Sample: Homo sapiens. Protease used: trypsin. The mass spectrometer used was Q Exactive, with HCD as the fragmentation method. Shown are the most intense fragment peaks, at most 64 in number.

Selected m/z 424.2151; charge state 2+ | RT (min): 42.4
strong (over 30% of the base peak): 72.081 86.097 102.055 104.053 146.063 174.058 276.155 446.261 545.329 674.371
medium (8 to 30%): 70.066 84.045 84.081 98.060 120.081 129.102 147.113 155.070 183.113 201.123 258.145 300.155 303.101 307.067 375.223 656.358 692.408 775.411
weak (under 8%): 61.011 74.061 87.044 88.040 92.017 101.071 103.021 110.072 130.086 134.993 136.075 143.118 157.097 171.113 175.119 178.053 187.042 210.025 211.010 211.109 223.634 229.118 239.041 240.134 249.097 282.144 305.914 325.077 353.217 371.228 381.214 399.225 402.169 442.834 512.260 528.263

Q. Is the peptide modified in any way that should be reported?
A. Yes (acetylation on the N-terminus).

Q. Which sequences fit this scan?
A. [Acetyl]-MEVAVEK (prob. 99%)

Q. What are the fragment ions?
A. y1 +K (147.113), y2 +E (276.155), y3 +V (375.223), y4 +A (446.261), y4++ (223.634), y5 +V (545.329), y6 +E (674.371), b1 +[Acetyl]-M (174.058), b2 +E (303.101), b3 +V (402.169), y1-H2O (129.102), y1-NH3 (130.086), y2-H2O (258.145), y6-H2O (656.358), a1 (146.063), internal VA-CO (143.118), internal VA (171.113), internal EV-CO (201.123), internal EV-H2O (211.109), internal EV (229.118), internal EVA-H2O (282.144), internal EVA (300.155), internal EVAV (399.225), imm V (72.081), imm E-H2O (84.045), imm K-NH3 (84.081), imm E (102.055), imm M (104.053)

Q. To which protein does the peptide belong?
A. Transcription intermediary factor 1-alpha (TRIM24, O15164), residues 1 to 7.

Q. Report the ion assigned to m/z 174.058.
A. m/z 174.058, ion b1, the first residue (M), charge 1+.